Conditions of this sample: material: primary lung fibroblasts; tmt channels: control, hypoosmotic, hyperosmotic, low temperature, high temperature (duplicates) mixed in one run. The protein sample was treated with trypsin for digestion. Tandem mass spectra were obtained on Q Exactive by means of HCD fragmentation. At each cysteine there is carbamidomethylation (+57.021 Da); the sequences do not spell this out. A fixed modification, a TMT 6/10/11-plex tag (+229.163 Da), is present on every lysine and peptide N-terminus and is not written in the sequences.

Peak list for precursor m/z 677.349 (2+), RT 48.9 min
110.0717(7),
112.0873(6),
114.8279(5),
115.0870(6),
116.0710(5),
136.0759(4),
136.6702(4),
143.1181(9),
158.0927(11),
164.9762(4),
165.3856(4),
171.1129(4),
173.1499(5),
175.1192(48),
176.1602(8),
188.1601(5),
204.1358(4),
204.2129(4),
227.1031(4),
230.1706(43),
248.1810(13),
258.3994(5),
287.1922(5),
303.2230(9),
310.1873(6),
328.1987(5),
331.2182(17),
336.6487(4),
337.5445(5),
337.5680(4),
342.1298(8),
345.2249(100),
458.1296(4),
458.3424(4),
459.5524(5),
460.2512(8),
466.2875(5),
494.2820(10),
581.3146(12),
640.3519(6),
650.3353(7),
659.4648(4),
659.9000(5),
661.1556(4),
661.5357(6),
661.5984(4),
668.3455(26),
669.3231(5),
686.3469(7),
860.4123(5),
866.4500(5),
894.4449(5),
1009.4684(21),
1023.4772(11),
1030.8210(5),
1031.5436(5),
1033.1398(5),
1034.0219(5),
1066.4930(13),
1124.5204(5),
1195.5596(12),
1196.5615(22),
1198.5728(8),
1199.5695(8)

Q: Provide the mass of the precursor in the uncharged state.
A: It comes to 1352.683 Da, via (m/z − 1.00728) × 2.

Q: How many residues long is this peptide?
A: Residues: 10.

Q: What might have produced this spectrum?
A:
#1 TYSSPEDGIR	0.90

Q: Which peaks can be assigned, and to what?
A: immonium R-17 (112.0873), immonium Y (136.0759), GI-28 internal (143.1181), y1-17 (158.0927), GI internal (171.1129), y1 (175.1192), PE internal (227.1031), intact tag (230.1706), a1 (303.2230), y3-17 (328.1987), b1 (331.2182), PED internal (342.1298), y3 (345.2249), y4 (460.2512), a2 (466.2875), b2 (494.2820), b3 (581.3146), a4 (640.3519), b4-18 (650.3353), b4 (668.3455), y6-17 (669.3231), y6 (686.3469), y8 (860.4123), a6 (866.4500), b6 (894.4449), b7 (1009.4684), y9 (1023.4772), b8 (1066.4930)